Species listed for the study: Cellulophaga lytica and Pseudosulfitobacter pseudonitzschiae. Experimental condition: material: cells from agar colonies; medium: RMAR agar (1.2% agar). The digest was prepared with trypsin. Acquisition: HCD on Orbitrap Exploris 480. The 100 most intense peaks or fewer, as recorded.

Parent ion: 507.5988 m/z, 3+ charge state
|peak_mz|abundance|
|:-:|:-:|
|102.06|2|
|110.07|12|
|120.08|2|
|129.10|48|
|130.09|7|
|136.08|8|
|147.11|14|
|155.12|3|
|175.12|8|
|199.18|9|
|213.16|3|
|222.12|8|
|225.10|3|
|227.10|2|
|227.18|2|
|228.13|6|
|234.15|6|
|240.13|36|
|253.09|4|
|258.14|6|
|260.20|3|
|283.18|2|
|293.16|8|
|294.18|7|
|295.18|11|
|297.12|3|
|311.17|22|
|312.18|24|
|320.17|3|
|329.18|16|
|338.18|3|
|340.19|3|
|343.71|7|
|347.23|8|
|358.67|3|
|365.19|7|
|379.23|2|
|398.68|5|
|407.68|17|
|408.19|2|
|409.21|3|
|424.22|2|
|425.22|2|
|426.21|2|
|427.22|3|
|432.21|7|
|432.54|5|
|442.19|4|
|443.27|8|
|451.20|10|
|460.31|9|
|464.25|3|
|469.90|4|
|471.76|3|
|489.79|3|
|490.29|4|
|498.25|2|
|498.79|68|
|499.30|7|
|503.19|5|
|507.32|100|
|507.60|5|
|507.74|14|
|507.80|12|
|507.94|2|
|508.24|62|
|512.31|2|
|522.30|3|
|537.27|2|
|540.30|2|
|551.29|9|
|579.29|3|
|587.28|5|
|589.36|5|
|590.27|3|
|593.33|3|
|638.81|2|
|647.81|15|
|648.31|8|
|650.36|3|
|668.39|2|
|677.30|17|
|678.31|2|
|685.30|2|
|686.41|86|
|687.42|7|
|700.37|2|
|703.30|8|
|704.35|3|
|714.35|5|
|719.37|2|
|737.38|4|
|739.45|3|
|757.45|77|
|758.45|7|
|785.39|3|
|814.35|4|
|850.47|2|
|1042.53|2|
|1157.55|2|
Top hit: LLHDKEAYSVMSK
Posterior probability: 0.99
Alternatives: nothing close
Mods: none | Calculated mass: 1519.7705 Da | Precursor error: +2.7 ppm | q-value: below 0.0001 | Taxon: Cellulophaga lytica | Measured neutral mass: 1519.775 Da | Order not fixed by the main ion series: K5-E6
Peak assignments:
147.11 y1 +K
234.15 y2 +S
365.19 y3 +M
464.25 y4 +V
551.29 y5 +S
714.35 y6 +Y
785.39 y7 +A
1042.53 y9 +KE
1157.55 y10 +D
579.29 y10^2+
647.81 y11^2+ +H
432.21 y11^3+
704.35 y12^2+ +L
469.90 y12^3+
227.18 b2 +LL
240.13 b4^2+ +HD
129.10 y1-H2O
130.09 y1-NH3
638.81 y11-H2O^2+
719.37 b6-NH3
199.18 a2
507.60 precursor^3+
102.06 E immonium
110.07 H immonium
136.08 Y immonium
432.54 y11^3+ isotope
648.31 y11^2+ isotope
Likely also present: EKAPELSIK, 2+, precursor 507.80. Ions: b2 258.14, y2 260.20, b3 329.18, y3 347.23, y4 460.31, y5 589.36, y6 686.41, y7 757.45